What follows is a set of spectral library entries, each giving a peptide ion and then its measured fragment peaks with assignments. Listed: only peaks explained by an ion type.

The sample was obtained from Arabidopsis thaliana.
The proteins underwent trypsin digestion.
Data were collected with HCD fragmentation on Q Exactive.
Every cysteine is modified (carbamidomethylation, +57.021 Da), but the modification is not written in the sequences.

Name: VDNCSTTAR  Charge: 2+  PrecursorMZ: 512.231
```text
175.120,365 (y1)
187.108,337 (a2)
215.103,338 (b2)
246.157,140 (y2)
347.204,178 (y3)
448.253,500 (y4)
535.284,999 (y5)
695.313,609 (y6)
792.332,149 (y7-NH3)
809.361,757 (y7)
907.361,260 (y8-NH3)
924.388,758 (y8)
```
Conf.: high, 99%

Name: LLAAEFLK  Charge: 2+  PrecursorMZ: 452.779
```text
102.055,92 (imm(E))
120.081,999 (imm(F))
129.103,139 (y1-H2O)
143.082,141 (internal AA)
147.113,212 (y1)
199.181,643 (a2)
201.088,78 (internal AE)
227.176,147 (b2)
260.197,229 (y2)
261.159,77 (internal FL)
272.125,292 (internal AAE)
348.157,92 (internal AEF)
407.266,166 (y3)
607.348,115 (y5)
678.384,508 (y6)
791.469,113 (y7)
```
Conf.: high, 99%